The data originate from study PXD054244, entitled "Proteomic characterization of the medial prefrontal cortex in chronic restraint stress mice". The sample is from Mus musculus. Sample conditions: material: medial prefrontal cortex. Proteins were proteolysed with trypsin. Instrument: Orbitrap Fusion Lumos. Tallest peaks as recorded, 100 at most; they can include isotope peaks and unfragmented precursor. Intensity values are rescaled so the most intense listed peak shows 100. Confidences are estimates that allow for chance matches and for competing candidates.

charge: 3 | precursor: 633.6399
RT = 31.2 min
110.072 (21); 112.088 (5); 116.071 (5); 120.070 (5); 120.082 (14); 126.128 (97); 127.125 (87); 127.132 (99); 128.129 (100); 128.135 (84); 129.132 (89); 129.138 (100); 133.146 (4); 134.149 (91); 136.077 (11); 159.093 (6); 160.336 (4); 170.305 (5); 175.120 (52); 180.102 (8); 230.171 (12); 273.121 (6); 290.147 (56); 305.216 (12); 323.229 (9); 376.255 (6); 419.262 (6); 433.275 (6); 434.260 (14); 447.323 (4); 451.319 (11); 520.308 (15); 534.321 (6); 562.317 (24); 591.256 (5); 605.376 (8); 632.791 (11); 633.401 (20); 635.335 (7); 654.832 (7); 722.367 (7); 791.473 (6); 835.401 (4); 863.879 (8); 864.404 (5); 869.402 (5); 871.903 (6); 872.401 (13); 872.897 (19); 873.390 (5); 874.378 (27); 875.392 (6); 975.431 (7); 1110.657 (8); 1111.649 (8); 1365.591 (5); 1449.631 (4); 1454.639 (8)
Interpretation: [TMTpro]-AGSDSFRPGEWDDR, 99%
Modifications: a TMTpro tag on the N-terminus; Theoretical neutral mass: 1897.8879 Da; Matched intensity: 77%; Protein match: Protein lifeguard 3 (Tmbim1, Q8BJZ3); Protein's organism: Mus musculus; Order not fixed by the main ion series: F6-R7, P8-E10, W11-D12
Peak assignments:
R-NH3 immonium 112.088
F immonium 120.082
reporter 126.128
reporter 127.125
reporter 127.132
reporter 128.129
reporter 128.135
reporter 129.132
reporter 129.138
reporter 133.146
reporter 134.149
W immonium 159.093
y1 175.120
y2-NH3 273.121
y2 290.147
tag ion 305.216
b1 376.255
b2 433.275
b3 520.308
y4 591.256
b4 635.335
b10²⁺ 654.832
b5 722.367
y7 874.378